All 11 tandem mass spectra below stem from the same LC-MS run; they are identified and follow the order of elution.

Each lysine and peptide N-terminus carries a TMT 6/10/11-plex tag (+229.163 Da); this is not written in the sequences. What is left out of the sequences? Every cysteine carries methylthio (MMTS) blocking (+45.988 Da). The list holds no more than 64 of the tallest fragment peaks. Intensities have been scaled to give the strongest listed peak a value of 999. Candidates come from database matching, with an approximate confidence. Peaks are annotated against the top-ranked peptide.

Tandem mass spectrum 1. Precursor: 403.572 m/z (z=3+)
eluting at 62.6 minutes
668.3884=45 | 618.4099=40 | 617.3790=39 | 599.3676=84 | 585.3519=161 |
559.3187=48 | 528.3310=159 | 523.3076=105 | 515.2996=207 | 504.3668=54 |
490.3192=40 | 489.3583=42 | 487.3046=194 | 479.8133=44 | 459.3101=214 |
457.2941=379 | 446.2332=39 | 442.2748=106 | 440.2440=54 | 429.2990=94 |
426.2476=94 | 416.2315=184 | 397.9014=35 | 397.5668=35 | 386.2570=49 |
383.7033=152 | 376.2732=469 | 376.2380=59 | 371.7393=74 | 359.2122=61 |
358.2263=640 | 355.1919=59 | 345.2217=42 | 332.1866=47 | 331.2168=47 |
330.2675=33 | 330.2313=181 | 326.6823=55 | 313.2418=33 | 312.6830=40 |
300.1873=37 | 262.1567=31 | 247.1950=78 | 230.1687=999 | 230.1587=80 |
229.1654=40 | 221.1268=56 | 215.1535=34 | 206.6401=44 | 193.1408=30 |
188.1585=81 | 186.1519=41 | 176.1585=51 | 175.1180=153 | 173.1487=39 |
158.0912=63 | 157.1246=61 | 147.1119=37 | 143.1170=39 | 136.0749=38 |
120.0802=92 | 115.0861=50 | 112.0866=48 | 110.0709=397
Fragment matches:
376.2732: y1
523.3076: y2
262.1567: y2^2+
312.6830: y3^2+
426.2476: y6^2+
358.2263: b1
457.2941: b2
528.3310: b3
585.3519: b4
459.3101: y2-CH4SO
230.1587: y2-CH4SO^2+
617.3790: y4-CH4SO
332.1866: y4-H2O^2+
668.3884: b5-H2O
330.2313: a1
429.2990: a2
397.5668: prec-H2O^3+
230.1687: whole tag
397.9014: prec-H2O^3+ iso1
First choice: QVAGTM(+15.99)K - 99%

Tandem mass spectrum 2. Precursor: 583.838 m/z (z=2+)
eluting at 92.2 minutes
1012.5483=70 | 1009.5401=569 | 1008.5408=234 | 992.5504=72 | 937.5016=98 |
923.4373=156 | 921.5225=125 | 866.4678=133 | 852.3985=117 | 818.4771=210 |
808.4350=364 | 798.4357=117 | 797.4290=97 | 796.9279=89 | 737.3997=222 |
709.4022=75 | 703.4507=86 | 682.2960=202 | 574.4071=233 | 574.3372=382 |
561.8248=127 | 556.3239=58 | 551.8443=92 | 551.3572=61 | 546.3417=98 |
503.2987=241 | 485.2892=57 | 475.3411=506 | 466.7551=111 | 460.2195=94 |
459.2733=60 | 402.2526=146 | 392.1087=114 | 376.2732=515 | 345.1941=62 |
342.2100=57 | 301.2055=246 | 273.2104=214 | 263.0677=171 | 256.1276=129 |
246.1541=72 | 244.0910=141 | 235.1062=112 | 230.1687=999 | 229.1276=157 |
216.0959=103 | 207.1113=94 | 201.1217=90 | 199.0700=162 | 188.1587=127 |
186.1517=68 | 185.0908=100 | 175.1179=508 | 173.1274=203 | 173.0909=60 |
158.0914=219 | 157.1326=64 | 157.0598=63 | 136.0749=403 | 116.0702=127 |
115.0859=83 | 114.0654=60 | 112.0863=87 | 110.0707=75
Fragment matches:
175.1179: y1
246.1541: y2
866.4678: y8
301.2055: b1
402.2526: b2
503.2987: b3
574.3372: b4
737.3997: b5
808.4350: b6
921.5225: b7
992.5504: b8
158.0914: y1-NH3
229.1276: y2-NH3
342.2100: y3-NH3
485.2892: b3-H2O
556.3239: b4-H2O
273.2104: a1
546.3417: a4
709.4022: a5
112.0863: immonium R-NH3
136.0749: immonium Y
230.1687: whole tag
First choice: ATTAYALAR - 99%

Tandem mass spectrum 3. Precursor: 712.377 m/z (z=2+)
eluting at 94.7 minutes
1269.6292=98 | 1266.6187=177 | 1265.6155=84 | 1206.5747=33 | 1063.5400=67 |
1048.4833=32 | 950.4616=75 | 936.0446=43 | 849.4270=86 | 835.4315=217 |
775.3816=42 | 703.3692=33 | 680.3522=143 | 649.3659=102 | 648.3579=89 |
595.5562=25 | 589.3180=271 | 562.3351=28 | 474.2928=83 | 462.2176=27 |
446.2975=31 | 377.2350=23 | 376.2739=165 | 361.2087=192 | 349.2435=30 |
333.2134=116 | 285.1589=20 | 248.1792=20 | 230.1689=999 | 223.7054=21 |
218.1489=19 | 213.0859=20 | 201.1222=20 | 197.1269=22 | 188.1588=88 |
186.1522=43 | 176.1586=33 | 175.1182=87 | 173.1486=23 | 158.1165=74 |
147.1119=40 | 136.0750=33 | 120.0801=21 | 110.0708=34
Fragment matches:
376.2739: y1
562.3351: y3
649.3659: y4
835.4315: y6
950.4616: y7
1063.5400: y8
361.2087: b1
474.2928: b2
589.3180: b3
775.3816: b5
1048.4833: b8
333.2134: a1
446.2975: a2
703.3692: prec-H2O^2+
230.1689: whole tag
First choice: MIDGESGEK - 99%

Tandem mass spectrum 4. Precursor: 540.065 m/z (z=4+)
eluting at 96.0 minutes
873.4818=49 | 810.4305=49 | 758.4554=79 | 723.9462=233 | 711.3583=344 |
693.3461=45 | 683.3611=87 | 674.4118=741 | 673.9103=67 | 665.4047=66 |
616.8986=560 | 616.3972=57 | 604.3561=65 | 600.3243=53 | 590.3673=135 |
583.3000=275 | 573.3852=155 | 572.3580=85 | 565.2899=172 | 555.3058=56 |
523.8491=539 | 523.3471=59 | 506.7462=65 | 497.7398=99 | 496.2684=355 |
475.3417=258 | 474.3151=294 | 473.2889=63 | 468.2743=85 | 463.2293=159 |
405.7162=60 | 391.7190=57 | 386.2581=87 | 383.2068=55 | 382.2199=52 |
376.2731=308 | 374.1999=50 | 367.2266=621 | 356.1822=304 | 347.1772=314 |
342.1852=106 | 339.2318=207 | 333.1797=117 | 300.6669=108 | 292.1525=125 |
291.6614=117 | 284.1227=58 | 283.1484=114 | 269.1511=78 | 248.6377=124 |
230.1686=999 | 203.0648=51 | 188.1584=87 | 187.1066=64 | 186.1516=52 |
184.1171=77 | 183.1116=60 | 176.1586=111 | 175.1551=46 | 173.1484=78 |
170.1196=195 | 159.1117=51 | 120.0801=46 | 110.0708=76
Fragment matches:
376.2731: y1
475.3417: y2
590.3673: y3
474.3151: y4^2+
523.8491: y5^2+
573.3852: y6^2+
616.8986: y7^2+
674.4118: y8^2+
723.9462: y9^2+
367.2266: b1
184.1171: b1^2+
496.2684: b2
248.6377: b2^2+
583.3000: b3
292.1525: b3^2+
711.3583: b4
356.1822: b4^2+
810.4305: b5
405.7162: b5^2+
463.2293: b6^2+
506.7462: b7^2+
572.3580: y3-H2O
665.4047: y8-H2O^2+
565.2899: b3-H2O
283.1484: b3-H2O^2+
693.3461: b4-H2O
347.1772: b4-H2O^2+
497.7398: b7-H2O^2+
339.2318: a1
468.2743: a2
555.3058: a3
683.3611: a4
159.1117: int(SV-CO)
187.1066: int(SV)
203.0648: int(DS)
473.2889: int(KD)
110.0708: immonium H
230.1686: whole tag
First choice: HESQVDSVVKDVK - 99%

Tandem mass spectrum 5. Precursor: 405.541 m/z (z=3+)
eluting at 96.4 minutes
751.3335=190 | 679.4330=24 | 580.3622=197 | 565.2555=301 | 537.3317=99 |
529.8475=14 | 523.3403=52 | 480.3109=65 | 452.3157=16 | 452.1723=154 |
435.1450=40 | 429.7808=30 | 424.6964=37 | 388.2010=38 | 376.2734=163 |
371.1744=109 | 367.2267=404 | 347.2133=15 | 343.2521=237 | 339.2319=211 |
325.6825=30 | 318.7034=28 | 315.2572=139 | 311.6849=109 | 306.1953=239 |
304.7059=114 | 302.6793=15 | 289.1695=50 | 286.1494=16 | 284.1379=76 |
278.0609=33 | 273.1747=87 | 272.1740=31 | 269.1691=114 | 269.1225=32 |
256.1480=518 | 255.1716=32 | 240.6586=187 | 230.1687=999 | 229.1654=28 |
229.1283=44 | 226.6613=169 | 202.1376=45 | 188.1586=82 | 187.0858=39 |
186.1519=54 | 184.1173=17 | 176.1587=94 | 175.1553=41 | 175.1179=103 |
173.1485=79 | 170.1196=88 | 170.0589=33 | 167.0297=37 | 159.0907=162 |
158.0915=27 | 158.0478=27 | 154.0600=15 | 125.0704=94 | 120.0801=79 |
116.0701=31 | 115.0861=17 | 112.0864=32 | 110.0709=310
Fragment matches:
175.1179: y1
452.1723: y3
565.2555: y4
751.3335: y5
424.6964: y6^2+
367.2267: b1
184.1173: b1^2+
325.6825: b3^2+
158.0915: y1-NH3
286.1494: y2-NH3
435.1450: y3-NH3
339.2319: a1
110.0709: immonium H
112.0864: immonium R-NH3
159.0907: immonium W
230.1687: whole tag
First choice: HPWICQR - 99%

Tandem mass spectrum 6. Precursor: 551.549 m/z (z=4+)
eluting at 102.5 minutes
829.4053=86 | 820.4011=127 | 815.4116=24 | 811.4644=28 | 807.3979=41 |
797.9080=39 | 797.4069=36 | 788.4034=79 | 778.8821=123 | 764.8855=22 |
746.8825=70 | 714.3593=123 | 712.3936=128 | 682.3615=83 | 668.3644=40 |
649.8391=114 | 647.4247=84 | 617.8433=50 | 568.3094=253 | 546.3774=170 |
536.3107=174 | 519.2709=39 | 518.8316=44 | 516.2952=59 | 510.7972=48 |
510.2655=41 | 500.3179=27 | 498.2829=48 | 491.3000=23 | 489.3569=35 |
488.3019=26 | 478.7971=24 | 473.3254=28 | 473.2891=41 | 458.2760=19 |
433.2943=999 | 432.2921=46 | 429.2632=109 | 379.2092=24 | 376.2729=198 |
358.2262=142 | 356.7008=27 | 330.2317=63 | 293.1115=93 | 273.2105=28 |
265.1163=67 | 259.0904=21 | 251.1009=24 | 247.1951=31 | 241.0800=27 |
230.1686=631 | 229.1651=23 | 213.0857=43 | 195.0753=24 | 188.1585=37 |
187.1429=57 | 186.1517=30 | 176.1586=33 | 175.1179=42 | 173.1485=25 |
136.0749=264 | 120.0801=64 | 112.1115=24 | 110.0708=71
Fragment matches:
376.2729: y1
433.2943: y2
546.3774: y3
647.4247: y4
358.2262: b1
429.2632: b2
516.2952: b3
510.7972: b5^2+
568.3094: b6^2+
649.8391: b7^2+
714.3593: b8^2+
778.8821: b9^2+
829.4053: b10^2+
498.2829: b3-H2O
820.4011: b10-H2O^2+
330.2317: a1
488.3019: a3
241.0800: int(EE-H2O)
259.0904: int(EE)
265.1163: int(YE-CO)
293.1115: int(YE)
473.2891: int(KD)
136.0749: immonium Y
230.1686: whole tag
First choice: QASM(+15.99)KDYEETIGK - 99%

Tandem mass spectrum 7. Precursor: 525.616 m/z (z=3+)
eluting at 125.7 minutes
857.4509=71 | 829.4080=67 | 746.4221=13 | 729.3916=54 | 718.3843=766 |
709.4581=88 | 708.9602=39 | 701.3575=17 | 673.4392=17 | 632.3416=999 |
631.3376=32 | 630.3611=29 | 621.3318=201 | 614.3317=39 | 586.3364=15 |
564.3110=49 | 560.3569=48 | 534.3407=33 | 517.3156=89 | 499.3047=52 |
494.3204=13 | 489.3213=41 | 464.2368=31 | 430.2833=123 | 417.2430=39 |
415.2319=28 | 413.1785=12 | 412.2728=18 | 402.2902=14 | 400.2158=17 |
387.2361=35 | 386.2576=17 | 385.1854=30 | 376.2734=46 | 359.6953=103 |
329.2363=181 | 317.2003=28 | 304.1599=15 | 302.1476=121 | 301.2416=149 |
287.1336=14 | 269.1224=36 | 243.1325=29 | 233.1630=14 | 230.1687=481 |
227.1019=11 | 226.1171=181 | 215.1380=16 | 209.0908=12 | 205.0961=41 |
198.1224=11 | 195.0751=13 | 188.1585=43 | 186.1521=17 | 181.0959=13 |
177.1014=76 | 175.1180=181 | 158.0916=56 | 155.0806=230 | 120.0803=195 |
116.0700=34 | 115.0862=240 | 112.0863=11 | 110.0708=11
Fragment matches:
175.1180: y1
304.1599: y2
417.2430: y3
564.3110: y4
621.3318: y5
718.3843: y6
359.6953: y6^2+
329.2363: b1
430.2833: b2
517.3156: b3
632.3416: b4
729.3916: b5
857.4509: b6
158.0916: y1-NH3
287.1336: y2-NH3
400.2158: y3-NH3
701.3575: y6-NH3
829.4080: y7-NH3
412.2728: b2-H2O
499.3047: b3-H2O
614.3317: b4-H2O
301.2416: a1
402.2902: a2
489.3213: a3
155.0806: int(PG)
177.1014: int(GF-CO)
198.1224: int(PQ-CO)
205.0961: int(GF)
215.1380: int(LE-CO)
226.1171: int(PQ)
243.1325: int(LE)
302.1476: int(PGF)
415.2319: int(PGFL)
112.0863: immonium R-NH3
120.0803: immonium F
230.1687: whole tag
First choice: VTSDPQPGFLER - 99%

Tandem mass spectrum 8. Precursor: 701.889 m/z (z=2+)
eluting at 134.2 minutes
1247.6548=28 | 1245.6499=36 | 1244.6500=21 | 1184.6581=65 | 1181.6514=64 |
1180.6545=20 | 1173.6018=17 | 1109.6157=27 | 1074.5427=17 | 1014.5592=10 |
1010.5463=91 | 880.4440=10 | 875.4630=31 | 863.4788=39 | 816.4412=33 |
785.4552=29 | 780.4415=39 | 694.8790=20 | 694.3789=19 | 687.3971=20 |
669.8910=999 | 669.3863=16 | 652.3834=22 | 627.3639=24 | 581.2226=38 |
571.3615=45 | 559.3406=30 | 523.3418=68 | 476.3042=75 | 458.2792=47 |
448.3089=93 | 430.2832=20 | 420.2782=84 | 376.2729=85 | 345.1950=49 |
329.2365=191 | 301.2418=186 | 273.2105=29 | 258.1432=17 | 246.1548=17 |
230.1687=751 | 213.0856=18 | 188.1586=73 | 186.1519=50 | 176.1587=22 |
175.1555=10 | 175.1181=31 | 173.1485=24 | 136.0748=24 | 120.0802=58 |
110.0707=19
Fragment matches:
376.2729: y1
523.3418: y2
652.3834: y3
780.4415: y4
1074.5427: y6
329.2365: b1
476.3042: b2
880.4440: b5
863.4788: y5-CH4SO
1010.5463: y6-CH4SO
559.3406: b3-CH4SO
687.3971: b4-CH4SO
816.4412: b5-CH4SO
301.2418: a1
448.3089: a2
669.8910: prec-CH4SO^2+
120.0802: immonium F
230.1687: whole tag
First choice: VFM(+15.99)QEFK - 99%

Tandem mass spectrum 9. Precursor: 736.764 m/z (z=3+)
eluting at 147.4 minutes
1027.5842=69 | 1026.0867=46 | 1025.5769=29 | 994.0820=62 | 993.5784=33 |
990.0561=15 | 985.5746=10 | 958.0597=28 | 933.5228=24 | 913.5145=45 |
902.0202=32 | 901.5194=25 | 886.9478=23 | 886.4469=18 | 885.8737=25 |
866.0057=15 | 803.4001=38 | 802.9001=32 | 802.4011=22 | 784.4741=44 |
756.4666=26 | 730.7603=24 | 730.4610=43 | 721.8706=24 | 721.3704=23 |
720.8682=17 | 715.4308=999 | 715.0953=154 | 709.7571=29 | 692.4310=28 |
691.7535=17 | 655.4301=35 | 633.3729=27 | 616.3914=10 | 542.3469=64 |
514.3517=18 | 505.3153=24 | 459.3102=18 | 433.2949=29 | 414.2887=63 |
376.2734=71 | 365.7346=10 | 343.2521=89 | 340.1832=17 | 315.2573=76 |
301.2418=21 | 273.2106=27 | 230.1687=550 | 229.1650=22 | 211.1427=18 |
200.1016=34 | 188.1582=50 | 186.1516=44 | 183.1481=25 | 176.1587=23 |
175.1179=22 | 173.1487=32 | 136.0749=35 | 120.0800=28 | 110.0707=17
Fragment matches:
376.2734: y1
933.5228: y12^2+
343.2521: b1
414.2887: b2
542.3469: b3
655.4301: b4
784.4741: b5
913.5145: b6
692.4310: b8^2+
756.4666: b9^2+
459.3102: y2-CH4SO
633.3729: y4-CH4SO
340.1832: y4-H2O^2+
901.5194: y12-CH4SO^2+
315.2573: a1
514.3517: a3
715.4308: prec-CH4SO^3+
730.7603: prec-H2O^3+
230.1687: whole tag
902.0202: y12-CH4SO^2+ iso1
First choice: IAQLEEIKQSSM(+15.99)K - 99%

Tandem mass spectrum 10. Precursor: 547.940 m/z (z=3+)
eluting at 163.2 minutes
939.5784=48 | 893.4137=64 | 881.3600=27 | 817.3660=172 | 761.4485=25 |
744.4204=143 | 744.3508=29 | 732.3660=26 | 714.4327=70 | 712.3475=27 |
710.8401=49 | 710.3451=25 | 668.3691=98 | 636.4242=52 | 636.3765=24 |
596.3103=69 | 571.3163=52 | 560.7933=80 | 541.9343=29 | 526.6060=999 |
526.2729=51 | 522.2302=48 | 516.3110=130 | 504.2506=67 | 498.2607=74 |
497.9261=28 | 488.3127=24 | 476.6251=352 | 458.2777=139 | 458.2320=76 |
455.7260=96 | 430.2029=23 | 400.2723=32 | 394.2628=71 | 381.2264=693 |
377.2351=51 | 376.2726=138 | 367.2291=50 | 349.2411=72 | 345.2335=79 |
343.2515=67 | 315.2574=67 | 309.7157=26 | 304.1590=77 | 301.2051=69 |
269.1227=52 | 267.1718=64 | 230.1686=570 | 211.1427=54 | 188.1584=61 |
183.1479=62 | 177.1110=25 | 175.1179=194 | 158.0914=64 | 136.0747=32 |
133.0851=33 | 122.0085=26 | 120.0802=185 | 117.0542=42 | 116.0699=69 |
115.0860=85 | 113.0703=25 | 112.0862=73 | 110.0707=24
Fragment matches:
175.1179: y1
304.1590: y2
522.2302: y4
732.3660: y6
881.3600: y7
377.2351: b1
267.1718: b2^2+
761.4485: b4
381.2264: b4^2+
455.7260: b5^2+
504.2506: b6^2+
560.7933: b7^2+
596.3103: b8^2+
158.0914: y1-NH3
458.2320: y4-CH4SO
571.3163: y5-CH4SO
668.3691: y6-CH4SO
817.3660: y7-CH4SO
516.3110: b2-NH3
744.4204: b4-NH3
893.4137: b5-NH3
349.2411: a1
526.6060: prec-CH4SO^3+
541.9343: prec-H2O^3+
112.0862: immonium R-NH3
120.0802: immonium F
230.1686: whole tag
First choice: FRLDCPLAM(+15.99)ER - 99%

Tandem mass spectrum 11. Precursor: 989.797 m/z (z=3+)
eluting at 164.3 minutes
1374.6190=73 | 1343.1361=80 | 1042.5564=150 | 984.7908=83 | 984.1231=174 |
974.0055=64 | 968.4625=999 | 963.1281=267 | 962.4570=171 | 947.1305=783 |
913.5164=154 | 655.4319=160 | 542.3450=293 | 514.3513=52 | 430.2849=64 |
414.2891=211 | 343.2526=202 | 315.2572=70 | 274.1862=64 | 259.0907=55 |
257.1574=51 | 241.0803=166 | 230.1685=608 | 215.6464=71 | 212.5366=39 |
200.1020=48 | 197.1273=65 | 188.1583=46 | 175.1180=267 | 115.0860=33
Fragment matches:
175.1180: y1
274.1862: y2
430.2849: y3
215.6464: y3^2+
343.2526: b1
414.2891: b2
542.3450: b3
655.4319: b4
913.5164: b6
1042.5564: b7
257.1574: y2-NH3
315.2572: a1
514.3513: a3
968.4625: prec-CH4SO^3+
984.1231: prec-NH3^3+
230.1685: whole tag
First choice: IAQLEEELEEEQGNM(+15.99)EAM(+15.99)SDRVR - 90%

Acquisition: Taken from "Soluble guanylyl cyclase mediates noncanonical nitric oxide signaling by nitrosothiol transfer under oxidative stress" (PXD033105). Organisms in this study: Mus musculus and Rattus norvegicus. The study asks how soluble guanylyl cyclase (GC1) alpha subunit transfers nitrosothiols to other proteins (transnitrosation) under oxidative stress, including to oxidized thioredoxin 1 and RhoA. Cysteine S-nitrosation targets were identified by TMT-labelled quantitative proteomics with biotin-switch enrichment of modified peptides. Proteolysis was carried out with trypsin. Run on Q Exactive HF.